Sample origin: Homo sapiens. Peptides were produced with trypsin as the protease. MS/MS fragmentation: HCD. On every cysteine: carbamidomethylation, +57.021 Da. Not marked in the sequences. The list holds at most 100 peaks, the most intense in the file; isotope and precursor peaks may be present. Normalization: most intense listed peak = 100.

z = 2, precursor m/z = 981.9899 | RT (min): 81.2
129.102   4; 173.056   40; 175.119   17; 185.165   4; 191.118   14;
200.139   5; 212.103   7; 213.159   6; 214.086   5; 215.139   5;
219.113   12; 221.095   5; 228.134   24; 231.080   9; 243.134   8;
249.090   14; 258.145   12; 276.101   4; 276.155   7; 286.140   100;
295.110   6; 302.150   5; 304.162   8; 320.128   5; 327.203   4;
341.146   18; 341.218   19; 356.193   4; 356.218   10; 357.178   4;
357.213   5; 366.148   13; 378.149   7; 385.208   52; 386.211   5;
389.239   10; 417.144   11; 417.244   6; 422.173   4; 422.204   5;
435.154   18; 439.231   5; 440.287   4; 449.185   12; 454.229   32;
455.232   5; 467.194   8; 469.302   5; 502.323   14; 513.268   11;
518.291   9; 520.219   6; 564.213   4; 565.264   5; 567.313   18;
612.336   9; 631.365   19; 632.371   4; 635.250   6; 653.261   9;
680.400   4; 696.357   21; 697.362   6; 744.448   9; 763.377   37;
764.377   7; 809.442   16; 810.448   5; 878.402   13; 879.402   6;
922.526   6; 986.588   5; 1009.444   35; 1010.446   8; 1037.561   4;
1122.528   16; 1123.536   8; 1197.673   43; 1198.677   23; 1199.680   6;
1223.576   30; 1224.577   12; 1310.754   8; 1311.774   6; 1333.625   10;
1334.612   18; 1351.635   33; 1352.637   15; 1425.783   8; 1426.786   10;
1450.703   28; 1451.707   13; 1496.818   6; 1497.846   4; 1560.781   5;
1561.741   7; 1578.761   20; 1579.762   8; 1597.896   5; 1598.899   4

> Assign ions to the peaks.
y1 +R at 175.119; y2 +E at 304.162; y3 +L at 417.244; y4 +T at 518.291; y6 +NM at 763.377; y7 +D at 878.402; y8 +M at 1009.444; y9 +L at 1122.528; y10 +T at 1223.576; y11 +Q at 1351.635; y12 +V at 1450.703; y13 +Q at 1578.761; b1 +(carb)-E at 173.056; b2 +L at 286.140; b3 +V at 385.208; b4 +Q at 513.268; b5 +V at 612.336; y11-18 at 1333.625; y11-17 at 1334.612; y13-17 at 1561.741; a2 at 258.145; a3 at 357.213; internal-LV-28 at 185.165; internal-VQ-28 at 200.139; internal-LV at 213.159; internal-TL at 215.139; internal-VQ at 228.134; internal-LE at 243.134; internal-VQV at 327.203; internal-LVQ at 341.218; internal-QVQ at 356.193; internal-LVQV at 440.287; b3 13C at 386.211; y6 13C at 764.377; y7 13C at 879.402; y8 13C at 1010.446; y9 13C at 1123.536; y10 13C at 1224.577; y11 13C at 1352.637; y12 13C at 1451.707; y13 13C at 1579.762

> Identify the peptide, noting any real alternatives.
(carb)-ELVQVQTLMDNMTLER (high)

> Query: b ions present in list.
b1, b2, b3, b4 and b5.